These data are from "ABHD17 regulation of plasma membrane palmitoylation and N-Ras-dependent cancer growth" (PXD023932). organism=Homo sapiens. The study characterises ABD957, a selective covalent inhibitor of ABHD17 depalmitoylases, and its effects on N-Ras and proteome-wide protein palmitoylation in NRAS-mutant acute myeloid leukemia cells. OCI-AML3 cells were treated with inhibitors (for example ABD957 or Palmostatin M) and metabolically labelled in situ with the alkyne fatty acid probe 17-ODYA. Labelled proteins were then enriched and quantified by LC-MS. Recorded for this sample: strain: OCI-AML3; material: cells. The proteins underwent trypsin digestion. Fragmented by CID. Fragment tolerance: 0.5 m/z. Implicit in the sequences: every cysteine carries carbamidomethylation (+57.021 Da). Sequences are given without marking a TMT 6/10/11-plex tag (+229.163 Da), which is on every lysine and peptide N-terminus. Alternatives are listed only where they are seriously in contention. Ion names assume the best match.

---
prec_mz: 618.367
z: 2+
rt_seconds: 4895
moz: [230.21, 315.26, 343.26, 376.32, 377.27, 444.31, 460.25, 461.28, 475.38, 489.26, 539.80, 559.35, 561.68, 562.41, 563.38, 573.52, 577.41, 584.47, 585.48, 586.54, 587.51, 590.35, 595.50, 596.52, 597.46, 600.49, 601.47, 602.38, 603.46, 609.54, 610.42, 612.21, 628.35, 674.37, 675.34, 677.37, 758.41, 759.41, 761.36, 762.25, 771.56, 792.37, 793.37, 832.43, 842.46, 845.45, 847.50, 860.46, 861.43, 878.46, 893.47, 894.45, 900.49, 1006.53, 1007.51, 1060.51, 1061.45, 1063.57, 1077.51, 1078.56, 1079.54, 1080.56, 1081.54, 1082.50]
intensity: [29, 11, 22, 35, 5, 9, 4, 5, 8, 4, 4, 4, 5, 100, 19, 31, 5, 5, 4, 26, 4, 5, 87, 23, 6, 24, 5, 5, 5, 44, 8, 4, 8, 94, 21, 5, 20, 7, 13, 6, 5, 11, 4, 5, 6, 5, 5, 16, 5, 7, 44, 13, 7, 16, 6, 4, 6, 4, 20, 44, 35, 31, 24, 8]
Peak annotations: 315.26 a1, 343.26 b1, 376.32 y1, 377.27 y1 isotope, 444.31 b2, 475.38 y2, 559.35 b3, 562.41 y3, 563.38 y3 isotope, 609.54 precursor-H2O^2+, 674.37 b4, 675.34 b4 isotope, 677.37 y4, 761.36 b5, 762.25 b5 isotope, 792.37 y5, 793.37 y5 isotope, 832.43 a6, 842.46 b6-H2O, 860.46 b6, 861.43 b6 isotope, 893.47 y6, 894.45 y6 isotope
Peptide matches:
1. LTS[Formyl]DSVK (fairly high)
Formula: C48[13C]8H96N10[15N]2O18 | Theoretical neutral mass: 1234.7175 Da | Bond coverage: 6 of 6 | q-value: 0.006 | Source protein: Pyruvate carboxylase, mitochondrial (PC, P11498) | Species: Homo sapiens | Measured neutral mass: 1234.719 Da